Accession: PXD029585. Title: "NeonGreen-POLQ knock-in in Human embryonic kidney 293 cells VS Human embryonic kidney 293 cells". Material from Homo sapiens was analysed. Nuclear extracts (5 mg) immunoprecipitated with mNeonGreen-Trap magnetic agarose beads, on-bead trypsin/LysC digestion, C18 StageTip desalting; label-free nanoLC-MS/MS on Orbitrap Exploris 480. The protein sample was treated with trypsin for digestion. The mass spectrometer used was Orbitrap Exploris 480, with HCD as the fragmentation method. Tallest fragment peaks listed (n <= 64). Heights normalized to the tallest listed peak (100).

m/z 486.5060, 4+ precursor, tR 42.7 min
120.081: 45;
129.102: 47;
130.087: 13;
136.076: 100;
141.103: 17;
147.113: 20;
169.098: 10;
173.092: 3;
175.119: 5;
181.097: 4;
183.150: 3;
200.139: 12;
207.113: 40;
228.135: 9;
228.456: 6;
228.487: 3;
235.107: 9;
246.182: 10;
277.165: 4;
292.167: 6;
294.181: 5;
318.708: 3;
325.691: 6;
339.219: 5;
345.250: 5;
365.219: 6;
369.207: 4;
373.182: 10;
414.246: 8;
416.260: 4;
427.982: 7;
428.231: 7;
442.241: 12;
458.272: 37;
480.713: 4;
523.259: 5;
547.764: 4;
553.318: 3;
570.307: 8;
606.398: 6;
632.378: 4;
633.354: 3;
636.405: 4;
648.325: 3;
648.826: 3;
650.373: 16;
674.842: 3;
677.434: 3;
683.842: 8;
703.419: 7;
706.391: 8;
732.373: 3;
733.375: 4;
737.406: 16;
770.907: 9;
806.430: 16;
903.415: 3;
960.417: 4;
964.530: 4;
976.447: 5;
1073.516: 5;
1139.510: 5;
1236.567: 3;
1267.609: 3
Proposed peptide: YAPAEGNRYDGIYKVVK
Probability correct: 99%
Also possible: none in contention
PTMs: none
Molecular formula: C89H135N23O26
Calculated monoisotopic mass: 1941.9949 Da
Matched intensity: 47%
Bond coverage: 8 of 16
Source protein: E3 ubiquitin-protein ligase UHRF1 (UHRF1, Q96T88)
Residues: 547-563
Organism: Homo sapiens
Order not shown by the fragments: Y1-A2, G6-I12, Y13-K14
Peak annotations: 136.076 Y immonium; 129.102 y1-18; 207.113 a2; 147.113 y1; 806.430 y14(2+); 130.087 y1-17; 246.182 y2; 770.907 y13(2+); 235.107 b2; 570.307 y15(3+); 706.391 y12(2+); 427.982 y15(4+); 428.231 y15(4+) 13C; 345.250 y3; 636.405 y5; 318.708 y5(2+)